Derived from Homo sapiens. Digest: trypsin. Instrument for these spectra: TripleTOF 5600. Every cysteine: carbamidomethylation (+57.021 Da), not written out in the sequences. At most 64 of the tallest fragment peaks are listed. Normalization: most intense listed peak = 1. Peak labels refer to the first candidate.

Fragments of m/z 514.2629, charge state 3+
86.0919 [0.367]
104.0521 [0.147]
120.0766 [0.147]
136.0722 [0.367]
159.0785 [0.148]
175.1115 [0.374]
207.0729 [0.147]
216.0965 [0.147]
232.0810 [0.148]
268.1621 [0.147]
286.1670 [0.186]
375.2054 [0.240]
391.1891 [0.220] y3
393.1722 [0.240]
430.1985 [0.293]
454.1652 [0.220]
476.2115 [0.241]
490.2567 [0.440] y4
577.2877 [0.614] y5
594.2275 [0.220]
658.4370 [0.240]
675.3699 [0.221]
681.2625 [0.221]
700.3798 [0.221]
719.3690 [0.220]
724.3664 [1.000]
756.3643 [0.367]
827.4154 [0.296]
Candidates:
1) TGEGFLLVFSVTDR - 0.90
Modified residues: none | Formula: C70H109N17O22 | Theoretical neutral mass: 1539.7933 Da | Mass error: -17.1 ppm | Intensity explained: 16% | Cleavages seen: 3 of 13 | Source protein: Ras-related protein R-Ras2 (RRAS2, P62070) | Position in protein: 85-98 | Stretches of unproven order: T1-F9, T12-R14